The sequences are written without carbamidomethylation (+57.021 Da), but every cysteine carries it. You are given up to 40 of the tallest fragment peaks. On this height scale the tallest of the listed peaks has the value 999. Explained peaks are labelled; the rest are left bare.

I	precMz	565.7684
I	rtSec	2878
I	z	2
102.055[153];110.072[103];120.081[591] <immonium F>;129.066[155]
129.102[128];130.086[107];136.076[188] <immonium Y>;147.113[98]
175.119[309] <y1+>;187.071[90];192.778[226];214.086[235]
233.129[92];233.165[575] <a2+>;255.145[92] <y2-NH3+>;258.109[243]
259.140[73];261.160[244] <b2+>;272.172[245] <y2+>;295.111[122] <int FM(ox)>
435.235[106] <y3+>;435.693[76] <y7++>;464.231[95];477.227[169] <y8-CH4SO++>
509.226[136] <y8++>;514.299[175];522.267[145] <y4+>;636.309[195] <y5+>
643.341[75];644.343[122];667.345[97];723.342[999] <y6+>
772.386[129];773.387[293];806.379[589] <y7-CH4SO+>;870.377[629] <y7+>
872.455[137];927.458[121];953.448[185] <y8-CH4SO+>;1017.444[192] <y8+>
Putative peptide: IFM(ox)SNSYPR (firm)
Modified residues: oxidation on M3
Formula: C50H75N13O15S
Theoretical neutral mass: 1129.5226 Da
Share of listed intensity explained: 66%
Backbone bonds with an ion: 8 of 8
From protein: Myeloperoxidase (MPO, P05164)
Order taken from the database: none

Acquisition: Species: Homo sapiens. Sample conditions: material: saliva; clinical group: healthy; fraction: 5. Fragmentation: HCD.